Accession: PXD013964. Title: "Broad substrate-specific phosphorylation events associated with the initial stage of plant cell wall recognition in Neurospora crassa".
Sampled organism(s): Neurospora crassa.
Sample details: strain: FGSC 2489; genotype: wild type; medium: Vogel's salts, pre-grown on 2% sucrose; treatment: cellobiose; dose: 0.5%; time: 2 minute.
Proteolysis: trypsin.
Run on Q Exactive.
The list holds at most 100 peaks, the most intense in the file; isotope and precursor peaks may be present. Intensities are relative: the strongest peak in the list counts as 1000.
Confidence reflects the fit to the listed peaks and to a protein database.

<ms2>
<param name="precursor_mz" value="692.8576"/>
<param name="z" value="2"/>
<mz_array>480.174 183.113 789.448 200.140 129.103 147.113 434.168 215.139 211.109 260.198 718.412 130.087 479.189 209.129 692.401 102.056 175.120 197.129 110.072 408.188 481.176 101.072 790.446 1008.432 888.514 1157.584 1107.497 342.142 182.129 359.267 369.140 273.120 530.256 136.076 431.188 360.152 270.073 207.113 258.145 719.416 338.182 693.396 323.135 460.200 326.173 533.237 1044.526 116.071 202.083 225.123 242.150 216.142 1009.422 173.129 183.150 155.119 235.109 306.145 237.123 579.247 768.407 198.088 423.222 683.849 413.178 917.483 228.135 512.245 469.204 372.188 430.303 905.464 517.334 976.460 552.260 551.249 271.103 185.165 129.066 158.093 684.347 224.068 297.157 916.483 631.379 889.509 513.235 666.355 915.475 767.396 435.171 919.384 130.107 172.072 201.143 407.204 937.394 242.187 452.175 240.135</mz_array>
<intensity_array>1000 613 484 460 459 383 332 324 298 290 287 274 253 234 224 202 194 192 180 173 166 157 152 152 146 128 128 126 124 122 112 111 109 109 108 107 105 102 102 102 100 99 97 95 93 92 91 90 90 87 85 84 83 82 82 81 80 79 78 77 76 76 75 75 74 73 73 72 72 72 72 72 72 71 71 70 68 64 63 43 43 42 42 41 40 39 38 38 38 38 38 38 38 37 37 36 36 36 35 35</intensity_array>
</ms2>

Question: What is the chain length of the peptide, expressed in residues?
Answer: Number of residues: 14.

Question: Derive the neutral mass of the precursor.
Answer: Computed: 1383.701 Da. Method: (m/z − 1.00728) × 2.

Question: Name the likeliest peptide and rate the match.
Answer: [-17.0265]-QVNGDVASNSAVIK (almost certain, 99%)

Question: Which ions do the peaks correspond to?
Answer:
101.072 Q immonium
129.103 y1-H2O
130.087 y1-NH3
130.107 y1-H2O 13C
147.113 y1
172.072 int(NG)
183.113 a2
202.083 int(SN)
211.109 b2
240.135 int(VAS-H2O)
242.187 y2-H2O
258.145 int(VAS)
260.198 y2
273.120 int(ASN)
297.157 a3
359.267 y3
360.152 int(ASNS)
372.188 int(VASN)
430.303 y4
479.189 b5-H2O
480.174 b5-NH3
481.176 b5-NH3 13C
517.334 y5
579.247 b6-NH3
631.379 y6
683.849 precursor-H2O^2
684.347 precursor-H2O^2 13C
718.412 y7
719.416 y7 13C
789.448 y8
790.446 y8 13C
888.514 y9
937.394 b10-H2O
1008.432 b11-H2O
1009.422 b11-NH3
1107.497 b12-H2O
1157.584 y12-NH3

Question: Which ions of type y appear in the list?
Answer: y1, y2, y3, y4, y5, y6, y7, y8 and y9.

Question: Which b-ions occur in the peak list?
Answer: b2.